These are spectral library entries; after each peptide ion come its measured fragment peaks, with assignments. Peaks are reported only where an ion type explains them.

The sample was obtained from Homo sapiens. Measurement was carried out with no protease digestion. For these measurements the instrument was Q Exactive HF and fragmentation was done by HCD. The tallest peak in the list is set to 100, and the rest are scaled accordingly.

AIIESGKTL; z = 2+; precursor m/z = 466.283
(74.0613 5) imm(T)
(84.0457 4) imm(E-H2O)
(84.0821 13) imm(K-NH3)
(86.0977 100) imm(L/I)
(102.0562 3) imm(E)
(132.1031 7) y1
(157.1349 75) a2
(185.1301 38) b2
(186.1253 16) int. GK
(189.0886 2) int. ES-CO
(215.1408 16) y2-H2O
(217.0834 2) int. ES
(233.1515 4) y2
(243.1359 13) int. IE
(273.1579 14) int. SGK
(298.2147 3) b3
(330.1680 2) int. IES
(361.2481 4) y3
(365.2143 2) y7-H2O(2+)
(374.2033 5) int. SGKT
(402.2022 5) int. ESGK
(418.2692 4) y4
(487.2924 3) y5-H2O
(505.3017 17) y5
(616.3352 11) y6-H2O
(634.3455 11) y6
(747.4310 9) y7
Est. probability: 0.99

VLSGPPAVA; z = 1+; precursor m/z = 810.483
(70.0664 18) imm(P)
(72.0821 11) imm(V)
(86.0977 6) imm(L/I)
(171.1140 2) y2-H2O
(185.1666 4) a2
(213.1616 4) b2
(224.1046 5) int. SGP-H2O
(242.1154 8) int. SGP
(252.1361 4) int. GPP
(266.1522 14) int. PPA
(268.1674 3) int. PAV
(323.1742 20) int. GPPA
(339.1679 2) int. SGPP
(339.2051 5) b4-H2O
(355.2006 3) int. LSGP
(357.2164 14) b4
(365.2213 20) int. PPAV
(426.2745 7) a5
(436.2587 5) b5-H2O
(454.2696 100) b5
(511.2913 9) y6
(551.3223 2) b6
(594.3669 3) a7
(598.3231 3) y7
(604.3493 8) b7-H2O
(622.3607 12) b7
(703.4196 3) b8-H2O
(721.4302 6) b8
Est. probability: 0.99

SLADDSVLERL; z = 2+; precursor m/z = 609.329
(84.0457 1) imm(E-H2O)
(86.0977 15) imm(L/I)
(132.1030 1) y1
(157.1349 1) int. LA-CO
(159.0777 1) int. AD-CO
(173.1300 100) a2
(185.1299 1) int. LA
(187.0731 3) int. AD
(201.1251 44) b2
(254.1520 5) b3-H2O
(271.1789 1) y2-NH3
(272.1629 5) b3
(288.2054 6) y2
(302.1012 3) int. ADD
(387.1905 1) b4
(389.1329 1) int. ADDS
(417.2491 6) y3
(530.3339 14) y4
(629.4034 6) y5
(716.4355 16) y6
(831.4637 13) y7
(946.4911 17) y8
(999.5154 1) y9-H2O
(1017.5289 36) y9
Est. probability: 0.99